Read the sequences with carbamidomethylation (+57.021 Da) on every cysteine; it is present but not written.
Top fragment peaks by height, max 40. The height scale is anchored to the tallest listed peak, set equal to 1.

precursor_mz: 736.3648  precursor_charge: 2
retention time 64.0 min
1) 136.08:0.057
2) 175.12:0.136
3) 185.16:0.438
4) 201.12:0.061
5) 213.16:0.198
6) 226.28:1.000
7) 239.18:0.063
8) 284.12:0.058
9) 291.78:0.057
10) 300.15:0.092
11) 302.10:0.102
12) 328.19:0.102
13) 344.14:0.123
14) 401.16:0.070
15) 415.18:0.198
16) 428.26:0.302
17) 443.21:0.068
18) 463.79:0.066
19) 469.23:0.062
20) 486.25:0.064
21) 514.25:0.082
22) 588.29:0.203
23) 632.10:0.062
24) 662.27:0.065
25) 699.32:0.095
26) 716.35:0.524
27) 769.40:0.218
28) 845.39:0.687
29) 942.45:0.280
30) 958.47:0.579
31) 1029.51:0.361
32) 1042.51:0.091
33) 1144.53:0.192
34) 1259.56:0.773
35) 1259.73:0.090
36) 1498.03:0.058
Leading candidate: VLDDALEQCPGVR, firm
Calculated monoisotopic mass: 1470.7137 Da
Intensity explained: 69%
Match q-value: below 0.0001
Protein match: Suppressor of forked domain-containing protein (CHLRE_16g670300v5, A0A2K3CUA0)
Species: Chlamydomonas reinhardtii
Precursor neutral mass: 1470.715 Da
Residues the ladder does not order: V1-L2, P10-V12
Peak labels: y1 (175.12), y4 (428.26), y5 (588.29), y6 (716.35), y7 (845.39), y8 (958.47), y9 (1029.51), y10 (1144.53), y11 (1259.56), b2 (213.16), b3 (328.19), b4 (443.21), b5 (514.25), y6-NH3 (699.32), a2 (185.16), a5 (486.25), internal-DAL (300.15), internal-DDA (302.10), internal-LDD (344.14), internal-LDDA (415.18)

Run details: The study's record names Synechocystis sp. PCC 6803 and Chlamydomonas reinhardtii. The sample: extract: co-immunoprecipitation eluate, in-gel trypsin digest. Proteolytic enzyme: trypsin. Fragmentation was carried out by HCD.